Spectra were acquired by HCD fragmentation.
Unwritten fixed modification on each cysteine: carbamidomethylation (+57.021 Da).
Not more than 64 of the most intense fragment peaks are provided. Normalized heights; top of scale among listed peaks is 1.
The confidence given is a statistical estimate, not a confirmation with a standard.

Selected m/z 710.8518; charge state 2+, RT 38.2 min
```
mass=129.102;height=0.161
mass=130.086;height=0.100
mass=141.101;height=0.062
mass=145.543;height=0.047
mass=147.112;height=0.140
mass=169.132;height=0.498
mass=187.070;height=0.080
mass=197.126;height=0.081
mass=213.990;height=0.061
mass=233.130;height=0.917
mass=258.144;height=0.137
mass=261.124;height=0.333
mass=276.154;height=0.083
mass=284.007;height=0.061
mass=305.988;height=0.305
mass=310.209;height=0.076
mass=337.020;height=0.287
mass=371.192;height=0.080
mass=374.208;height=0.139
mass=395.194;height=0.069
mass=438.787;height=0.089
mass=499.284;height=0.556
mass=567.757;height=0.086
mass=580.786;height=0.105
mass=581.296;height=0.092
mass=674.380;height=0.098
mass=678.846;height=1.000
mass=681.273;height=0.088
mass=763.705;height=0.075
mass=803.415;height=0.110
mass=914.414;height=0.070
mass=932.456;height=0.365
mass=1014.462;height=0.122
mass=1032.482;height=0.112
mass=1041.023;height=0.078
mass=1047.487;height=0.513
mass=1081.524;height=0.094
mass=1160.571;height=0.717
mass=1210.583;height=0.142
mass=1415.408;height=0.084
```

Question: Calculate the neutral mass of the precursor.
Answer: Evaluating 2 × (m/z − 1.00728) gives 1419.689 Da.

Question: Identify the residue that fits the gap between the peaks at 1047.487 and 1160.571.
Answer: That is a gap of 113.084, so it matches leucine or isoleucine (L/I) (residue mass 113.084).

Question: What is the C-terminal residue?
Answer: Lysine, symbol K.

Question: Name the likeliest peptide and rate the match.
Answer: M(ox)ILDEERELEK [99%]

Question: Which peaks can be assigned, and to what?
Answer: 129.102 y1-H2O | 130.086 y1-NH3 | 147.112 y1 | 197.126 b2-CH4SO | 233.130 a2 | 258.144 y2-H2O | 261.124 b2 | 276.154 y2 | 310.209 b3-CH4SO | 374.208 b3 | 580.786 y9++ | 674.380 y5 | 678.846 p-CH4SO++ | 803.415 y6 | 932.456 y7 | 1014.462 b8-H2O | 1047.487 y8 | 1160.571 y9 | 1210.583 b10-CH4SO